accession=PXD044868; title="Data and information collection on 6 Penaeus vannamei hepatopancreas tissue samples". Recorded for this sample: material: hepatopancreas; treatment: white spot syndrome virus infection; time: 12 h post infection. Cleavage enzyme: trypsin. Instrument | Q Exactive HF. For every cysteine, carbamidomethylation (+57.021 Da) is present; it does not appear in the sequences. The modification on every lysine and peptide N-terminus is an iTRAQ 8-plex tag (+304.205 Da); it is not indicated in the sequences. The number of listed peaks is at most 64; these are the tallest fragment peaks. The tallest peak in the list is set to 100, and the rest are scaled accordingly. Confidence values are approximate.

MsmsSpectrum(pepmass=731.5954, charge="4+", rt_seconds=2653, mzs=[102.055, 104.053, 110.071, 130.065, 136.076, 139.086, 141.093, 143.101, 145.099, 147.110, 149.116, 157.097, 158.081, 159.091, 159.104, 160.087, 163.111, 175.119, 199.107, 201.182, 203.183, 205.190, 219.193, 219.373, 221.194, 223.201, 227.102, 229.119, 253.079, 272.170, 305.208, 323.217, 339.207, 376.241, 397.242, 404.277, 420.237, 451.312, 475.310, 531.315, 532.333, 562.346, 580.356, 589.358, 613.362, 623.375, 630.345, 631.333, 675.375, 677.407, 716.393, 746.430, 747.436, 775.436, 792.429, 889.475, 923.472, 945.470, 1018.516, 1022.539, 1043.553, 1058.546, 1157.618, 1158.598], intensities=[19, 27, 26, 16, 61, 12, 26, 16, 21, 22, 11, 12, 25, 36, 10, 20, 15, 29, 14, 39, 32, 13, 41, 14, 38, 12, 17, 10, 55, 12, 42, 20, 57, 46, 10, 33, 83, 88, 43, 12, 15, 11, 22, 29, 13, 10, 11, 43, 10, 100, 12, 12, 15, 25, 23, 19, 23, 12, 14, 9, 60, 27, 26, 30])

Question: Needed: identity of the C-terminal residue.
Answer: Lysine, i.e. K.

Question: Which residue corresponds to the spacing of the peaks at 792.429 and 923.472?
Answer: The match is methionine (M): gap 131.043, residue mass 131.040.

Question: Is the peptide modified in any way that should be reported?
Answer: No, nothing to report.

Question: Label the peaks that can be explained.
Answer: 102.055 (E immonium), 104.053 (M immonium), 136.076 (Y immonium), 159.091 (W immonium), 305.208 (whole tag), 339.207 (y3(2+)), 376.241 (b1), 451.312 (y1), 475.310 (b2), 532.333 (b3), 562.346 (y2-H2O), 580.356 (y2), 589.358 (b4), 677.407 (y3), 747.436 (a5), 775.436 (b5), 792.429 (y4), 889.475 (b6), 923.472 (y5), 1018.516 (b7), 1022.539 (y6)

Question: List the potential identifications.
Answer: AVGGWNEGSEDYSNMVMDPEK, probability 99%

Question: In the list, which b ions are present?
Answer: b1, b2, b3, b4, b5, b6 and b7.

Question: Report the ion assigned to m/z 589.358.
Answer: The annotation at m/z 589.358 is b4, which stands for the first 4 residues (AVGG), charge 1+.